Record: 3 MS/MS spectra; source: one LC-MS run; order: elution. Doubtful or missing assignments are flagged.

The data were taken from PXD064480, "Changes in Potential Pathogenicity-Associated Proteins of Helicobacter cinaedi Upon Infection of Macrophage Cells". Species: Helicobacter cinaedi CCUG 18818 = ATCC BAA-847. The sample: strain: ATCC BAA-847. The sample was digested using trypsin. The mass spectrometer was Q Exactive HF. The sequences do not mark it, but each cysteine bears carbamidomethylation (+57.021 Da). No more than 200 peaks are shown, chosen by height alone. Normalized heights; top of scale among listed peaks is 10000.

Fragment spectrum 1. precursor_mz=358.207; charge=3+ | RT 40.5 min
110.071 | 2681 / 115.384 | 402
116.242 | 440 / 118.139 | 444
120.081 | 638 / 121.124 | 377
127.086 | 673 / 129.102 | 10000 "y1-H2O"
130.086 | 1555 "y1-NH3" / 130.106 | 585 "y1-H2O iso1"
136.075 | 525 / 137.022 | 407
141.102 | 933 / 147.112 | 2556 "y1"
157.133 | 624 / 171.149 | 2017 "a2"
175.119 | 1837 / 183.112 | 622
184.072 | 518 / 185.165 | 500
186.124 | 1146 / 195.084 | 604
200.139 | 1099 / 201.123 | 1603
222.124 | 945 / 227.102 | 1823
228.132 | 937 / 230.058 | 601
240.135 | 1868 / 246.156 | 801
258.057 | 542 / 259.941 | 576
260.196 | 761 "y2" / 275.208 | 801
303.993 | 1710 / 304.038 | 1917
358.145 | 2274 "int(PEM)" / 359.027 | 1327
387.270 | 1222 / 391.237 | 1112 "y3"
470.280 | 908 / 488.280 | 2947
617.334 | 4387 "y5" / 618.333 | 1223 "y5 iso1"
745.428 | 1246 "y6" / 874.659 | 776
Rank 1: VVEKPEMLK
How sure: 95%
Backbone bonds with an ion: 5 of 8; Protein match: Biotin carboxylase (accC, A0AAI8QHF9); Protein's organism: Helicobacter cinaedi; Observed mass: 1071.599 Da

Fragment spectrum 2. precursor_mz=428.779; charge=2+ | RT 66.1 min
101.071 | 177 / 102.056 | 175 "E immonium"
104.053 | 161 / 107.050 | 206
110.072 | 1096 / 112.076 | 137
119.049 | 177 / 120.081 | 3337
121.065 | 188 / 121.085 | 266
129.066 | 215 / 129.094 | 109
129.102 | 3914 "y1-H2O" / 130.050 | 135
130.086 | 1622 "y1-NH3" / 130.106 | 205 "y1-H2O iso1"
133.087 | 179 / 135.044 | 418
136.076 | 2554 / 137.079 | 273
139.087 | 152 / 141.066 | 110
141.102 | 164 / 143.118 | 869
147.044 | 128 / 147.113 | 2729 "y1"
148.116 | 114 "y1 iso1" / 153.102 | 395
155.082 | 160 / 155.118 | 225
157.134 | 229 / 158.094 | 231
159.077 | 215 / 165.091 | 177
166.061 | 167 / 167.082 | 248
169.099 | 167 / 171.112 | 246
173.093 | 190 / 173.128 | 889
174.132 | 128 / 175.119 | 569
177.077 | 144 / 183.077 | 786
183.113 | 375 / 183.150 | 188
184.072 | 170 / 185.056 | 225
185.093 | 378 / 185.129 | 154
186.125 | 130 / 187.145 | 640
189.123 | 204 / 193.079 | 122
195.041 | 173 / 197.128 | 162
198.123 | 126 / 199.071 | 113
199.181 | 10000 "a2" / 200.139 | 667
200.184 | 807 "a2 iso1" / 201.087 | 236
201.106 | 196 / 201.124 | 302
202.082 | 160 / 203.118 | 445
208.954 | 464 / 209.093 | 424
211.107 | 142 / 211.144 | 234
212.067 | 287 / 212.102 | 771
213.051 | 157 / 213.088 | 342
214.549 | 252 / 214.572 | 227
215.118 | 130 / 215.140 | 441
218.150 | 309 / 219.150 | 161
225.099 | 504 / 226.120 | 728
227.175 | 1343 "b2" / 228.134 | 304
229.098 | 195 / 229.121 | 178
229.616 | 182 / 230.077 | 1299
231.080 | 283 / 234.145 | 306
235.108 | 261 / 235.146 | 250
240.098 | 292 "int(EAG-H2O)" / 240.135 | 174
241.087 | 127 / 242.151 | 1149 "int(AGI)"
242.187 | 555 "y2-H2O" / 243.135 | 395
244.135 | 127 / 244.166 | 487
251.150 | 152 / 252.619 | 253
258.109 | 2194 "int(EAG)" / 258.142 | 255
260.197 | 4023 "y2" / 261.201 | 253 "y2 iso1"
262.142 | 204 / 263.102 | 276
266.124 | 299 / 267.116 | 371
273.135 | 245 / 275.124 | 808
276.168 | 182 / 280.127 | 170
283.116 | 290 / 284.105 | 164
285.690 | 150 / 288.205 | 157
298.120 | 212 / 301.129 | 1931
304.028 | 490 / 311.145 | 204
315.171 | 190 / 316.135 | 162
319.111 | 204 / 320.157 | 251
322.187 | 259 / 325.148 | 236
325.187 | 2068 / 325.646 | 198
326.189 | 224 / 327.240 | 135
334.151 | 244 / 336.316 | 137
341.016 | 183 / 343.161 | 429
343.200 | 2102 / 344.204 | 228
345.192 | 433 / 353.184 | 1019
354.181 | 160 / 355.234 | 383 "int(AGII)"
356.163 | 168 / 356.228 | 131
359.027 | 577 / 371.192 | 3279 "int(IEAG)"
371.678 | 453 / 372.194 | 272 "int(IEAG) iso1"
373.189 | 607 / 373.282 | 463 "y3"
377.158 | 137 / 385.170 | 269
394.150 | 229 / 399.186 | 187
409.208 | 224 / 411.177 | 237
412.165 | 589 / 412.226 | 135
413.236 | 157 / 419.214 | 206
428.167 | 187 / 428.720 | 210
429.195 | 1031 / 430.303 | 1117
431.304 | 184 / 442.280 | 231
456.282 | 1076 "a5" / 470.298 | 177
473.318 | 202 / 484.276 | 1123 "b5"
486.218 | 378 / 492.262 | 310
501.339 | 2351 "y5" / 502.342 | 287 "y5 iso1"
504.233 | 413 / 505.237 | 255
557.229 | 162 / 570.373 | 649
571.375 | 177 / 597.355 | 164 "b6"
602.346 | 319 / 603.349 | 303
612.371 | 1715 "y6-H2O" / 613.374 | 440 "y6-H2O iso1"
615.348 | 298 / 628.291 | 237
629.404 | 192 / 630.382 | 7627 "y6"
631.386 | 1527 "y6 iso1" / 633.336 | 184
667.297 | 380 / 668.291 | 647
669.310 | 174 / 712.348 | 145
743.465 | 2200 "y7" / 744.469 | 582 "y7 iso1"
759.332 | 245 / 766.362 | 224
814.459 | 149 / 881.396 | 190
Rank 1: LIEAGIIK
How sure: 90%
Backbone bonds with an ion: 6 of 7; Protein match: Crossover junction endodeoxyribonuclease RuvC (ruvC, A0AAI8QIA4); Protein's organism: Helicobacter cinaedi; Observed mass: 855.543 Da

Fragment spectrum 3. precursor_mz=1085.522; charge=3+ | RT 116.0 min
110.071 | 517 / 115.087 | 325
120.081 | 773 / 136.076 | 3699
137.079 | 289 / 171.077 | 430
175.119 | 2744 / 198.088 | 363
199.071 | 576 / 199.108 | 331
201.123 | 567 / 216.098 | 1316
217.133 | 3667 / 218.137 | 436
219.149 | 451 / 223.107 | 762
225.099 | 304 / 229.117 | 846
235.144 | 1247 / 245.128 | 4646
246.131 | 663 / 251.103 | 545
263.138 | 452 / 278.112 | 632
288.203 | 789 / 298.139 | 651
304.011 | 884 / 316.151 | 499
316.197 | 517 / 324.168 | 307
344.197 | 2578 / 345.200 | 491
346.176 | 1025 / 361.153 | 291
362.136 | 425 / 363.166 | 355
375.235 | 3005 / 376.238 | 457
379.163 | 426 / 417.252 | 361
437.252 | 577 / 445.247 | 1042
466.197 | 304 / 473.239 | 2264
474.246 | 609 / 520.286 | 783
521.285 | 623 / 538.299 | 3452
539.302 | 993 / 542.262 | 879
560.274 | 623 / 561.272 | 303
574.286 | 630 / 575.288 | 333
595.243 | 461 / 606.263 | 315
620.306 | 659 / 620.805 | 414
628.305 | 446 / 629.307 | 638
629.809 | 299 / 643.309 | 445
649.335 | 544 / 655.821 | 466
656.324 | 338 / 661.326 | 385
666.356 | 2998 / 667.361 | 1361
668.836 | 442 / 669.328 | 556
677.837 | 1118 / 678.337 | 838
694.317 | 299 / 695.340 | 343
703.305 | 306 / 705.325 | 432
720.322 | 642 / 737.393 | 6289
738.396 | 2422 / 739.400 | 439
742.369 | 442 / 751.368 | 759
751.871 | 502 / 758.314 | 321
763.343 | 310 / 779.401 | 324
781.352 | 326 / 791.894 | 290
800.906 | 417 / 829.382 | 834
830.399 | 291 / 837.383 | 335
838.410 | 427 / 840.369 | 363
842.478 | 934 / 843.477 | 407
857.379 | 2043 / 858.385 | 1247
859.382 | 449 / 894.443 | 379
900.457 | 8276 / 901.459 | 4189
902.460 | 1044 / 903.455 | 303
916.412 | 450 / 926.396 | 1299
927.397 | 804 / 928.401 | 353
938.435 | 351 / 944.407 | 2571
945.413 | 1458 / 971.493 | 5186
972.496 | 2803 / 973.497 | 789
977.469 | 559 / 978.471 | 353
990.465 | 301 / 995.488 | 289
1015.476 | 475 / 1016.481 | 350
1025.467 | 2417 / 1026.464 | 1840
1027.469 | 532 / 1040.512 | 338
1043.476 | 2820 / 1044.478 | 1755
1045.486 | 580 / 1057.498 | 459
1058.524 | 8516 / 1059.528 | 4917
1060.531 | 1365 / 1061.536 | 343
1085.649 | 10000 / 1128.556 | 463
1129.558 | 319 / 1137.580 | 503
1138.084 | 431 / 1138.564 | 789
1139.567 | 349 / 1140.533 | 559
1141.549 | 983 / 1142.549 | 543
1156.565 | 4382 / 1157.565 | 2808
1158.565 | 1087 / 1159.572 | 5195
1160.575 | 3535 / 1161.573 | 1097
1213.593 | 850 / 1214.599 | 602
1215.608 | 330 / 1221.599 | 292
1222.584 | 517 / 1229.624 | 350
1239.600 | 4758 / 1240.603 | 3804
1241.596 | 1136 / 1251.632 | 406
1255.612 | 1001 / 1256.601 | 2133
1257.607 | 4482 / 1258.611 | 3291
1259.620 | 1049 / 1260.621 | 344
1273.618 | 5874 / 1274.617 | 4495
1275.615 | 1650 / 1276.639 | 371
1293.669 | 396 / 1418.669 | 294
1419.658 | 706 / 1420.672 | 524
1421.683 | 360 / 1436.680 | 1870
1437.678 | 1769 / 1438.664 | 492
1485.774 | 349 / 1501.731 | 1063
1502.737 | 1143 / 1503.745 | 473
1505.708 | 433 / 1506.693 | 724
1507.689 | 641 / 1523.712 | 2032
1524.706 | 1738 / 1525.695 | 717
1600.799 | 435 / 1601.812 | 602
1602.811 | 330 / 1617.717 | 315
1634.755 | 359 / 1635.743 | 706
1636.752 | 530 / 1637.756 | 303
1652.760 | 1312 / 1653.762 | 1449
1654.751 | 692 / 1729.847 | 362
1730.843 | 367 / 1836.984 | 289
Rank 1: unidentified
Observed mass: 3253.544 Da